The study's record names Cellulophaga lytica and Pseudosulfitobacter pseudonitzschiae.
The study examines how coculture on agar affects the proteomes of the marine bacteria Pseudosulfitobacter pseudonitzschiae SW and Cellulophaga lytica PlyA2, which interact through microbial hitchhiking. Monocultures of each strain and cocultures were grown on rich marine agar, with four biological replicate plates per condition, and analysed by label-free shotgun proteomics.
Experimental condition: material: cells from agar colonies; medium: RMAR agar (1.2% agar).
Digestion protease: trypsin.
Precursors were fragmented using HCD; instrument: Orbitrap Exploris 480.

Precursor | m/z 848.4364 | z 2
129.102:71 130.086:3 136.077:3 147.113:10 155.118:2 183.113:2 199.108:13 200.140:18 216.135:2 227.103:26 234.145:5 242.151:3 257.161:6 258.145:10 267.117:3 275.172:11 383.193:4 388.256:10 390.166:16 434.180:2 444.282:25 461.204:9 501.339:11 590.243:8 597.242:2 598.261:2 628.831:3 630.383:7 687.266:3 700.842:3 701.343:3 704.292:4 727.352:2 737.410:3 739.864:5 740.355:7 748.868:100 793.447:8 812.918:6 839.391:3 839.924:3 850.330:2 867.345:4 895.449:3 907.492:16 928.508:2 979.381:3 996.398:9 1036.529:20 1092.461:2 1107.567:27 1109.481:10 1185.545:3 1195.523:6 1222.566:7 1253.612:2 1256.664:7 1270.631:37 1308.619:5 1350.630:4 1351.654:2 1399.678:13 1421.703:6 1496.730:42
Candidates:
* AKPEYAENYELLQK (99%)
Mods: none | Share of listed intensity explained: 81%
Identified fragments:
129.102  y1-H2O+
130.086  y1-NH3+
136.077  Imm-Y
147.113  y1+
183.113  b2-NH3+
199.108  int PE-CO
200.140  b2+
227.103  int PE
242.151  int LQ
257.161  y2-H2O+
258.145  y2-NH3+
275.172  y2+
388.256  y3+
390.166  int PEY
461.204  int PEYA
501.339  y4+
590.243  int PEYAE
598.261  b10++
630.383  y5+
704.292  int PEYAEN
739.864  y12-H2O++
740.355  y12-NH3++
748.868  y12++
793.447  y6+
812.918  y13++
839.924  p-NH3++
907.492  y7+
1036.529  y8+
1107.567  y9+
1195.523  b10+
1253.612  y10-NH3+
1270.631  y10+
1308.619  b11+
1399.678  y11+
1421.703  b12+
1496.730  y12+